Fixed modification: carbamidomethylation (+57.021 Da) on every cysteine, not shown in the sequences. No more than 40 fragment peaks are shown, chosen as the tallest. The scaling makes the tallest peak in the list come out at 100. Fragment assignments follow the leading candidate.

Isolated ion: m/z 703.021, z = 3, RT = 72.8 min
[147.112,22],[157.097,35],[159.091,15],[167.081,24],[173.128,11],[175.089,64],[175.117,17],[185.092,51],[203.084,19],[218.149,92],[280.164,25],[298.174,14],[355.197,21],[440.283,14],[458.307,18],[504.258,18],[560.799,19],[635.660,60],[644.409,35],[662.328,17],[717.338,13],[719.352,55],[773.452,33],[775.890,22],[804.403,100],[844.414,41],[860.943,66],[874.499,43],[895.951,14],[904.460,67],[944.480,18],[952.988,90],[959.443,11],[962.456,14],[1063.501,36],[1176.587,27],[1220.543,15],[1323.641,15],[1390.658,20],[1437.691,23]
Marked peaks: [(147.112, "y1"), (157.097, "internal PS-CO"), (167.081, "internal PS-H2O"), (175.089, "a2"), (185.092, "internal PS"), (203.084, "b2"), (218.149, "y2"), (280.164, "internal PSL-H2O"), (298.174, "internal PSL"), (355.197, "internal PSLG"), (635.660, "y17+++"), (662.328, "y11++"), (719.352, "y12++"), (775.890, "y13++"), (804.403, "y14++"), (860.943, "y15++"), (895.951, "y16-NH3++"), (904.460, "y16++"), (944.480, "y17-NH3++"), (952.988, "y17++"), (962.456, "y8"), (1063.501, "y9"), (1176.587, "y10"), (1323.641, "y11"), (1437.691, "y12")]
Possible sequences:
#1 AMPSLGINFLTNERETDAK (very high, 99%)
Mods: none | Calculated monoisotopic mass: 2106.0416 Da | Backbone bonds with an ion: 12 of 18 | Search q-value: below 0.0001 | Measured neutral mass: 2106.041 Da | Stretches of unproven order: A1-M2, N12-D17
Probable co-eluting peptide: LPVIQHNGFNLTESVAIVR (3+), giving y1 175.117, y4 458.307, y6 644.409, y7 773.452, y8 874.499

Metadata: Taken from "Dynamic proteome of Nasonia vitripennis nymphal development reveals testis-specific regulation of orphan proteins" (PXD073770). The sample derives from Nasonia vitripennis. The proteins underwent trypsin digestion. The mass spectrometer was Q Exactive HF.